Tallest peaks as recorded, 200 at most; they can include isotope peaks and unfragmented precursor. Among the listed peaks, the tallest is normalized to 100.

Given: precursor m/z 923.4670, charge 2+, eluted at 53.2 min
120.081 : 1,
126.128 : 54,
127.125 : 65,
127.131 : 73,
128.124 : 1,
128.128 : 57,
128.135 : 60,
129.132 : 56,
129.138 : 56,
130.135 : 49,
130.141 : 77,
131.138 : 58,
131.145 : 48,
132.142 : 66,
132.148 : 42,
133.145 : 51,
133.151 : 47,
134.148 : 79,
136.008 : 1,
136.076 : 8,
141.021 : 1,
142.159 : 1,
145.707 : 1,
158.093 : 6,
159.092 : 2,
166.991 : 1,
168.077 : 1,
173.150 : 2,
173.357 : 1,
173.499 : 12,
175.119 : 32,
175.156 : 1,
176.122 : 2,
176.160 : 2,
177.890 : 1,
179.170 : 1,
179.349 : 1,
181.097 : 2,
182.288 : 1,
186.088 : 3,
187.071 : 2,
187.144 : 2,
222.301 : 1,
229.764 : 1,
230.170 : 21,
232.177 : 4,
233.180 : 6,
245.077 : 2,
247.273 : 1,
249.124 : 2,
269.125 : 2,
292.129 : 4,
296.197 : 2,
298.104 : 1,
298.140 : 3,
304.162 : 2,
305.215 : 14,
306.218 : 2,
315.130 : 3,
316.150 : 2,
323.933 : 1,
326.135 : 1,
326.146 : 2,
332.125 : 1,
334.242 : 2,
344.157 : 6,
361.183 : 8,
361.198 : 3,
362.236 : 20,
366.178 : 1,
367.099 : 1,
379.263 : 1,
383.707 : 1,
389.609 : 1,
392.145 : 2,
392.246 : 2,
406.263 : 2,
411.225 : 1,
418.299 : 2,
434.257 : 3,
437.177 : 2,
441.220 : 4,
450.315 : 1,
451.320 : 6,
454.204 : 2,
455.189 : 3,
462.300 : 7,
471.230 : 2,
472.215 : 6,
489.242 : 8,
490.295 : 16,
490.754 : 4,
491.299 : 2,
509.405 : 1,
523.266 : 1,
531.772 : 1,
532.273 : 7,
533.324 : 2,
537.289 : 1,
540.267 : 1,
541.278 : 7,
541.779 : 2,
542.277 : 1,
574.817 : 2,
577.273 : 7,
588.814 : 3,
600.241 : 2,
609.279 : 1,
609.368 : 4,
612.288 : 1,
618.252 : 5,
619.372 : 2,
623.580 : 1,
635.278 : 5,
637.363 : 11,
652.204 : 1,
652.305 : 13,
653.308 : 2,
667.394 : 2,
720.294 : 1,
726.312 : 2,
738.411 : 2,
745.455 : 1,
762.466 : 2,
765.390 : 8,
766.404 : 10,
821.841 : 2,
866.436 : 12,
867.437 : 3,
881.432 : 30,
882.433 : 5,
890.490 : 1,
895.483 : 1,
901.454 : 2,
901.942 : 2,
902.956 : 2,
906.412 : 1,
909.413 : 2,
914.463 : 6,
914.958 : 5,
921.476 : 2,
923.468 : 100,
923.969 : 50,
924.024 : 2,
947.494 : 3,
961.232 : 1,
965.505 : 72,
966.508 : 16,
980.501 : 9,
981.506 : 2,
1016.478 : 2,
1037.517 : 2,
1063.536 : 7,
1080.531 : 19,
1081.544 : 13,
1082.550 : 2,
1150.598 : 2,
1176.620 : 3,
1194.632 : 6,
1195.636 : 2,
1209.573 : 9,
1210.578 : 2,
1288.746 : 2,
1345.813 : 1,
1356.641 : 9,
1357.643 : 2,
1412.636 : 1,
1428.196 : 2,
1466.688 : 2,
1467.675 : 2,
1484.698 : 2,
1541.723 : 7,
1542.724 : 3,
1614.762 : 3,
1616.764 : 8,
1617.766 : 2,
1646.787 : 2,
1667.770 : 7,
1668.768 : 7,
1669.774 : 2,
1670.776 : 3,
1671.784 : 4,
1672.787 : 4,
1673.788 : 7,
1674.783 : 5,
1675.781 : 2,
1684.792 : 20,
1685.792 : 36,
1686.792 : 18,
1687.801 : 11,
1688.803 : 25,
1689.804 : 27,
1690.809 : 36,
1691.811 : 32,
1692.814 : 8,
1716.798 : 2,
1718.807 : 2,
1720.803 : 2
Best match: (tmtpro)-GQFEDVTLYQGER
Confidence: 99%
Runners-up: -
Share of listed intensity explained: 76%; Bonds covered: 12 of 12; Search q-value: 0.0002; Neutral mass: 1844.919 Da
Peak identities: 120.08 F immonium; 126.13 reporter; 127.13 reporter; 127.13 reporter; 128.12 reporter; 128.13 reporter; 128.14 reporter; 129.13 reporter; 129.14 reporter; 130.14 reporter; 130.14 reporter; 131.14 reporter; 131.15 reporter; 132.14 reporter; 132.15 reporter; 133.15 reporter; 133.15 reporter; 134.15 reporter; 136.08 Y immonium; 158.09 y1-NH3; 175.12 y1; 176.12 y1 isotope; 186.09 int. QG; 187.07 int. GE; 245.08 int. ED; 292.13 int. YQ; 298.14 int. DVT-H2O; 304.16 y2; 305.22 whole tag; 306.22 whole tag isotope; 315.13 int. QGE; 316.15 int. DVT; 334.24 a1; 344.16 y3-NH3; 361.18 y3; 362.24 b1; 392.15 int. FED; 462.30 a2; 471.23 y4-H2O; 472.22 y4-NH3; 489.24 y4; 490.30 b2; 491.30 b2 isotope; 609.37 a3; 635.28 y5-NH3; 637.36 b3; 652.31 y5; 653.31 y5 isotope; 738.41 a4; 765.39 y6; 766.40 b4; 866.44 y7; 867.44 y7 isotope; 881.43 b5; 882.43 b5 isotope; 914.46 parent-H2O++; 914.96 parent-H2O++ isotope; 923.47 parent++; 923.97 parent++ isotope; 947.49 y8-H2O; 965.51 y8; 966.51 y8 isotope; 980.50 b6; 981.51 b6 isotope; 1063.54 b7-H2O; 1080.53 y9; 1081.54 y9 isotope; 1082.55 y9 2nd isotope; 1176.62 b8-H2O; 1194.63 b8; 1195.64 b8 isotope; 1209.57 y10; 1210.58 y10 isotope; 1356.64 y11; 1357.64 y11 isotope; 1466.69 y12-H2O; 1467.68 y12-NH3; 1484.70 y12

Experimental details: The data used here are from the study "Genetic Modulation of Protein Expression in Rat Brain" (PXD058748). Species of origin: Rattus norvegicus. The sample: material: whole brain. The proteins had been digested by trypsin. Instrument = Orbitrap Fusion; fragmentation = HCD.